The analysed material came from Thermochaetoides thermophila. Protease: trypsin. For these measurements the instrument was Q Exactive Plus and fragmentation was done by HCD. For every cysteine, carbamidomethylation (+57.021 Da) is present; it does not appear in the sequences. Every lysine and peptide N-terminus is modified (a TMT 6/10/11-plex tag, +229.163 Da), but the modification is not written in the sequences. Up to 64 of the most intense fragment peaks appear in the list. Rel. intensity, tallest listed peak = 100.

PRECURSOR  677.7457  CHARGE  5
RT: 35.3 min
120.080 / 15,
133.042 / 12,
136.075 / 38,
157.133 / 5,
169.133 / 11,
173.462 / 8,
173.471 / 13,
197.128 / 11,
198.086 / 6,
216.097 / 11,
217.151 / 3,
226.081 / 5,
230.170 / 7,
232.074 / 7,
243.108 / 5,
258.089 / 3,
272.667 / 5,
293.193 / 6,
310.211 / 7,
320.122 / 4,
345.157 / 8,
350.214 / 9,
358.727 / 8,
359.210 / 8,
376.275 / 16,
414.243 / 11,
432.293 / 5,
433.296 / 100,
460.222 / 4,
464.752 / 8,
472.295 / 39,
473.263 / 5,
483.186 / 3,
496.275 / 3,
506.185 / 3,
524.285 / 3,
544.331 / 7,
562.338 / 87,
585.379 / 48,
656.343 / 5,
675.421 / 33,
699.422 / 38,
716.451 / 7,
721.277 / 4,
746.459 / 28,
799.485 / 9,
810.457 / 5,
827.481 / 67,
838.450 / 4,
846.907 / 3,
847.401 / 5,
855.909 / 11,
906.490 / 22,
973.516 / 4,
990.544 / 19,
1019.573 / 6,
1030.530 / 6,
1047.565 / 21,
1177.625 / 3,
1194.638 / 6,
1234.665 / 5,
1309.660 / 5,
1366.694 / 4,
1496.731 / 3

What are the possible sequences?
ELLNQYGFDGENTPVIMGSALCALEGK
Conf.: 0.99

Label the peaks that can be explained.
120.080 imm F
133.042 imm C(cam)
136.075 imm Y
169.133 internal-PV-CO
197.128 internal-PV
198.086 internal-NT-H2O
216.097 internal-NT
217.151 y2²⁺
230.170 whole tag
232.074 internal-CA
243.108 internal-NQ
272.667 y3-H2O²⁺
310.211 internal-PVI
320.122 internal-GFD
345.157 internal-ALC
359.210 b1
376.275 y1
433.296 y2
472.295 b2
483.186 internal-YGFD
544.331 y3-H2O
562.338 y3
585.379 b3
675.421 y4
699.422 b4
746.459 y5
799.485 a5
810.457 b5-NH3
827.481 b5
906.490 y6
973.516 b6-NH3
990.544 b6
1019.573 y7
1030.530 b7-NH3
1047.565 b7
1194.638 b8
1234.665 y10
1309.660 b9

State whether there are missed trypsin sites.
No, none.